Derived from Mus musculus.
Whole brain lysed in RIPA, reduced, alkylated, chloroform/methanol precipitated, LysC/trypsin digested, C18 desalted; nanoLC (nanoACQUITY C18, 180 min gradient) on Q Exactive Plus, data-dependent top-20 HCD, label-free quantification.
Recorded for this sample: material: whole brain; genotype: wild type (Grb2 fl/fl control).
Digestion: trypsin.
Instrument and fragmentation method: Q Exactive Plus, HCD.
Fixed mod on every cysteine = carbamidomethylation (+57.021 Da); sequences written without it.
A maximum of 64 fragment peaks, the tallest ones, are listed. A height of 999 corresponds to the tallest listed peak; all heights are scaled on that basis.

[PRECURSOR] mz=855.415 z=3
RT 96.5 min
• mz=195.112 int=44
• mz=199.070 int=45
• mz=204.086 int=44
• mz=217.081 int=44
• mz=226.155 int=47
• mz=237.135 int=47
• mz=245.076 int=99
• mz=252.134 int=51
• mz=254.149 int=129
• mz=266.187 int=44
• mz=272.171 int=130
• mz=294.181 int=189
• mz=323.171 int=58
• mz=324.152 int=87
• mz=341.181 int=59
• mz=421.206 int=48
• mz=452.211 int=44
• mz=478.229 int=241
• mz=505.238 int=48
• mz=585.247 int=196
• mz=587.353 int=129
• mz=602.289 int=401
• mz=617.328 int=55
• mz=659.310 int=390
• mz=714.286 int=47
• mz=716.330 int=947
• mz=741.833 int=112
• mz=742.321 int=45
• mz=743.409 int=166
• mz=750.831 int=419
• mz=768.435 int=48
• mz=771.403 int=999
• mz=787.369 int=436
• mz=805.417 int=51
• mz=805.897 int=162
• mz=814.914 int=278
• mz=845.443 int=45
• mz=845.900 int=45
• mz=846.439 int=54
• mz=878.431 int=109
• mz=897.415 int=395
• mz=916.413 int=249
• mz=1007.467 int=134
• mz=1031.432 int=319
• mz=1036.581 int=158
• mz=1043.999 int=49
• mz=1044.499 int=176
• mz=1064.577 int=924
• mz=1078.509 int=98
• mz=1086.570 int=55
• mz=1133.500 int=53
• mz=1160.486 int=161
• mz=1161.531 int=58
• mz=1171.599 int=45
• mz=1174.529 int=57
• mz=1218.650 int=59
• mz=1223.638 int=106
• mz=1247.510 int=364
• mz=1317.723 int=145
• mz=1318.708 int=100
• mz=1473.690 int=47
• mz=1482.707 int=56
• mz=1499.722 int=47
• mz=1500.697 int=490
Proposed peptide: GPPPEPPVPPVPGVSEDEAGGPGSADR [confident]
PTMs: none
Calculated monoisotopic mass: 2563.2191 Da
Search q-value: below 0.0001
From protein: Adhesion G protein-coupled receptor L1 (Adgrl1, Q80TR1)
Protein positions: 1296-1322
Organism: Mus musculus
Precursor neutral mass: 2563.223 Da
Order not shown by the fragments: G1-P3, P4-E5, P6-V8, P9-V11, P12-G13, G23-R27
Fragment matches:
195.11 → internal PP
199.07 → internal SE-H2O
217.08 → internal SE
245.08 → internal ED
252.13 → b3+
254.15 → internal VPG
294.18 → internal PPV
341.18 → internal PGVS
421.21 → internal PPPE
478.23 → b5+
505.24 → y5+
585.25 → internal PGVSED
587.35 → internal PPVPPV
602.29 → y6+
617.33 → internal PPEPPV
659.31 → y7+
716.33 → y8+
741.83 → y16-H2O++
742.32 → y16-NH3++
743.41 → a8+
750.83 → y16++
771.40 → b8+
787.37 → y9+
897.42 → y19++
916.41 → y10+
1031.43 → y11+
1036.58 → a11+
1044.00 → y22++
1064.58 → b11+
1160.49 → y12+
1218.65 → b13+
1247.51 → y13+
1317.72 → b14+